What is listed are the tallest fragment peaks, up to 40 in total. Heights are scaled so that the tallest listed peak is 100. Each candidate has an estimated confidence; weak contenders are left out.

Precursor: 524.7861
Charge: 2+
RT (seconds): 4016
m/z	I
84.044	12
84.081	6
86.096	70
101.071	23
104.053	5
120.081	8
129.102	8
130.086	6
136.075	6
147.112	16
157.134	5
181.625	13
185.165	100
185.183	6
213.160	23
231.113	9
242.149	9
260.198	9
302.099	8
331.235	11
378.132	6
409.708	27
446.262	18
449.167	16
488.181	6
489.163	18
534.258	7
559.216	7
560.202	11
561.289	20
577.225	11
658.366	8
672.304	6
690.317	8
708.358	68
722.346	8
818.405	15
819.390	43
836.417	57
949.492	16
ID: VLQFDDAIK (0.99)
Formula: C48H77N11O15 | Monoisotopic mass: 1047.5601 Da | Error: -2.3 ppm | Explained intensity: 82% | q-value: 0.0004 | Neutral mass: 1047.558 Da | Order taken from the database: none
What each peak is: a2 (185.165), L/I immonium (86.096), y6 (708.358), y7 (836.417), y7-NH3 (819.390), y7-H2O++ (409.708), b2 (213.160), Q immonium (101.071), y5 (561.289), y4 (446.262), y8 (949.492), internal FDDA (449.167), y1 (147.112), y7-H2O (818.405), Q-NH3 immonium (84.044), y3 (331.235), internal LQ (242.149), y2 (260.198), y1-H2O (129.102), F immonium (120.081), internal DDA (302.099), internal FDD (378.132), y1-NH3 (130.086), K-NH3 immonium (84.081)

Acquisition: The sample material stems from Arabidopsis thaliana. Sample conditions: genotype: DCS1 overexpression (YFP tag); treatment: immunoprecipitation bait DCS1 (YFP tag). Digestion of the proteins employed trypsin. The measurements used Orbitrap Fusion as the mass spectrometer and HCD for fragmentation.